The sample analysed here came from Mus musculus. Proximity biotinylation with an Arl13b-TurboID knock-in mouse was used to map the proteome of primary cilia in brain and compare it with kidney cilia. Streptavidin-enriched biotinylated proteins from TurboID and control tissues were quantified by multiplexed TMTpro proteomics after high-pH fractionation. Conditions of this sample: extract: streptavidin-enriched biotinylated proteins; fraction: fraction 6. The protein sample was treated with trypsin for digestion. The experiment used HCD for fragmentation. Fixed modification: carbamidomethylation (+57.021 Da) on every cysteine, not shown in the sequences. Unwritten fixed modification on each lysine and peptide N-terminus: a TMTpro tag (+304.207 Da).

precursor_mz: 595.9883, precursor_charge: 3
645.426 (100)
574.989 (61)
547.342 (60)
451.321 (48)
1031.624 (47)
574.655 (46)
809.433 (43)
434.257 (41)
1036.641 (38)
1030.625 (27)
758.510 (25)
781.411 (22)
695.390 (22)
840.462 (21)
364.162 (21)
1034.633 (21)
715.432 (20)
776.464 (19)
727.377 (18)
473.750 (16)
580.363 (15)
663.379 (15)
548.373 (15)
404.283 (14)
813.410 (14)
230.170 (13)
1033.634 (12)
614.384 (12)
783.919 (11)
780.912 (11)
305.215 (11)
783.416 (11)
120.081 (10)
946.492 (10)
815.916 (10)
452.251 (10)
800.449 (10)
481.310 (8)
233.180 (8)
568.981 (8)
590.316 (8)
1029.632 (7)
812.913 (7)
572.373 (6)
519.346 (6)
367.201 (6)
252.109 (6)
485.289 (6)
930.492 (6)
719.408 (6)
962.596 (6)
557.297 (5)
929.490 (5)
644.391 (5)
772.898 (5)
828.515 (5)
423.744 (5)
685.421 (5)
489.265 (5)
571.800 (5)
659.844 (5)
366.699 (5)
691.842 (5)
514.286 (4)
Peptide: M[Oxidation]FQLHNDEK (prob. 99%)
Molecular formula: C66[13C]14H126N16[15N]4O23S | Calculated monoisotopic mass: 1784.9377 Da | Intensity explained: 35% | Bond coverage: 7 of 8 | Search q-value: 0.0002 | Protein match: Acyl-coenzyme A thioesterase 9, mitochondrial (Acot9, Q9R0X4) | Protein positions: 184-192 | Organism: Mus musculus | Residues the ladder does not order: F2-Q3
Matched peaks: 120.081 [imm F]; 305.215 [intact tag]; 451.321 [y1]; 452.251 [b1]; 473.750 [y5(2+)]; 489.265 [b5(2+)]; 574.655 [prec-64(3+)]; 574.989 [prec-64(3+) 13C]; 580.363 [y2]; 590.316 [prec-17(3+)]; 663.379 [b3-64]; 695.390 [y3]; 727.377 [b3]; 776.464 [b4-64]; 809.433 [y4]; 840.462 [b4]; 946.492 [y5]